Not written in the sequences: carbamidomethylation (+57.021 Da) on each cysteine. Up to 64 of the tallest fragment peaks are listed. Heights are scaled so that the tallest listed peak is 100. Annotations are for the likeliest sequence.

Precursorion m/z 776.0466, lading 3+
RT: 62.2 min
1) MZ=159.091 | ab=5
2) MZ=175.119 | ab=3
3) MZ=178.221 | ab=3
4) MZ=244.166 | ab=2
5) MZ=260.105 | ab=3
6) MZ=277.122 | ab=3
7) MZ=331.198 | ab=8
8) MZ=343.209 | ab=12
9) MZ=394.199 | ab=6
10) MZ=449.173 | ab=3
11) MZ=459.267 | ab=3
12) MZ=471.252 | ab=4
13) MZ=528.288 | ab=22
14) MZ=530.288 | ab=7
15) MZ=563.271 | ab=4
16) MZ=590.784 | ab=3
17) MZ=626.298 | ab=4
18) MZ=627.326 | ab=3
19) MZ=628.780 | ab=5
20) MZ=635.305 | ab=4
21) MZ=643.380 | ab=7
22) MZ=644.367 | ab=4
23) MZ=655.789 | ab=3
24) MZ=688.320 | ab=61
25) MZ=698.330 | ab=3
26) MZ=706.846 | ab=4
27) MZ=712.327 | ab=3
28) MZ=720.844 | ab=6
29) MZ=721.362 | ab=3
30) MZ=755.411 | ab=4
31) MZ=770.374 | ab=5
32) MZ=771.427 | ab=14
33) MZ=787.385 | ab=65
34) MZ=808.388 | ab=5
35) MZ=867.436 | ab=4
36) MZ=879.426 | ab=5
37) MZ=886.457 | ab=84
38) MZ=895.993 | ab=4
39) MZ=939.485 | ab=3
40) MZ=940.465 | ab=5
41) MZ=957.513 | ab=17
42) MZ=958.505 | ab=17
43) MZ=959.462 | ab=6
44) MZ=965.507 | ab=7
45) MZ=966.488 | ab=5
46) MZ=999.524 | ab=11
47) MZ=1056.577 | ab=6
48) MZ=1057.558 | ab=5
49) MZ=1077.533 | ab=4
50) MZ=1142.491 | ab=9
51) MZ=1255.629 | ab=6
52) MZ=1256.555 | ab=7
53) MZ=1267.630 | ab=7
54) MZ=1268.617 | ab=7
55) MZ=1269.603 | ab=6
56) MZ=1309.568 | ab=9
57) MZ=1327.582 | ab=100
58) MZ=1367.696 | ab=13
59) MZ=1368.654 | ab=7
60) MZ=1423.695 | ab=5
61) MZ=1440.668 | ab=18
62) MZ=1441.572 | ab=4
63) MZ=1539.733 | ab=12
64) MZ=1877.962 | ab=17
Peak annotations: 175.119 is y1+; 260.105 is int. VC; 343.209 is y3+; 394.199 is y7++; 449.173 is b4+; 528.288 is y5+; 628.780 is b12++; 655.789 is b13-NH3++; 688.320 is y6+; 712.327 is b14-NH3++; 720.844 is b14++; 770.374 is b15++; 787.385 is y7+; 886.457 is y8+; 939.485 is y18++; 1077.533 is y20++; 1256.555 is b12+; 1309.568 is b13-H2O+; 1327.582 is b13+; 1440.668 is b14+; 1539.733 is b15+; 1877.962 is y18+
Leading candidate: GDFESGVEHLANAIVVCGQPAR - 0.99
Modified residues: only the fixed ones
Elemental formula: C99H156N30O33S
Calculated monoisotopic mass: 2325.1172 Da
Precursor mass error: +0.3 ppm
Matched intensity: 64%
Bond coverage: 10 of 21
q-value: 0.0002
Order not shown by the fragments: G1-D2, F3-E4, S5-N12, G18-Q19, P20-A21
Likely co-fragmented peptide: LNTVHVSDVCAAVWQLAQSPK (3+), giving 244.166 is y2+; 331.198 is y3+; 530.288 is y5+; 643.380 is y6+; 957.513 is y8+; 965.507 is b9+; 1056.577 is y9+

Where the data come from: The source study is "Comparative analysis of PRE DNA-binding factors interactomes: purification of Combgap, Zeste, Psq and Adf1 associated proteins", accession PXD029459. The sample was taken from Drosophila melanogaster. Sample details: strain: S2 cells; material: nuclear extract; extract: immunoprecipitation eluate. enzyme=trypsin. Analysis was carried out on Orbitrap Fusion Lumos.